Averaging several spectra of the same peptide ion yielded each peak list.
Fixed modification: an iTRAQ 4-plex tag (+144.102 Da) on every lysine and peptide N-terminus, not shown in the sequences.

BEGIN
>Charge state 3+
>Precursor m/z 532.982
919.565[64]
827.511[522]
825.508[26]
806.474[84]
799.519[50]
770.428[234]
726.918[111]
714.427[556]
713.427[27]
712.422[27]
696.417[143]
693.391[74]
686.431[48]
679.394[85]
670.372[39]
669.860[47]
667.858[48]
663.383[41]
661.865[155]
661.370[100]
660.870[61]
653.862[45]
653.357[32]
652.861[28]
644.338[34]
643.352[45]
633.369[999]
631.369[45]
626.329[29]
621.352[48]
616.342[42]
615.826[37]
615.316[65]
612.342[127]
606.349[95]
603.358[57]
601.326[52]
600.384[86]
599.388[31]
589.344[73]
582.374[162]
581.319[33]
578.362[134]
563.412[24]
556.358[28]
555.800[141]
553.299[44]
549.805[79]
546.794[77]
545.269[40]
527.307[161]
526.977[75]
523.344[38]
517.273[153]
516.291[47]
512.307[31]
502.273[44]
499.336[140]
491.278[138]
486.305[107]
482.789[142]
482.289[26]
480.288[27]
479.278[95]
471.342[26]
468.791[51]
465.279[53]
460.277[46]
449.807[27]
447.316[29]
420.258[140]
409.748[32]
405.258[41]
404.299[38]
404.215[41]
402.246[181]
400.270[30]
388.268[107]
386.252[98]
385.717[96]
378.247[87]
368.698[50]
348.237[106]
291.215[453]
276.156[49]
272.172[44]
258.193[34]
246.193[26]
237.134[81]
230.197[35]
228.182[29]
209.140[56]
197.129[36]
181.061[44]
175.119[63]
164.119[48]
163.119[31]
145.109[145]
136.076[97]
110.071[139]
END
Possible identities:
1) IQLTNIHVNEK 0.99
PTMs: only the fixed ones; Chemical formula: C65[13C]6H121N19[15N]2O20; Share of listed intensity explained: 61%
Annotated peaks:
- 110.071: immonium H
- 145.109: whole tag
- 209.140: internal-HV-28
- 230.197: a1
- 237.134: internal-HV
- 258.193: b1
- 291.215: y1
- 385.717: y5^2+
- 386.252: b2
- 402.246: y2-18
- 420.258: y2
- 471.342: a3
- 482.789: b7^2+
- 499.336: b3
- 516.291: y3-18
- 517.273: y3-17
- 526.977: precursor-18^3+
- 527.307: precursor-17^3+
- 549.805: y8^2+
- 582.374: b4-18
- 589.344: b9^2+
- 600.384: b4
- 606.349: y9^2+
- 616.342: y4-17
- 633.369: y4
- 653.862: b10^2+
- 661.370: y10-18^2+
- 661.865: y10-17^2+
- 670.372: y10^2+
- 686.431: a5
- 696.417: b5-18
- 714.427: b5
- 770.428: y5
- 799.519: a6
- 827.511: b6

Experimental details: The sample under study is from Plasmodium falciparum. How were the ions fragmented? By HCD.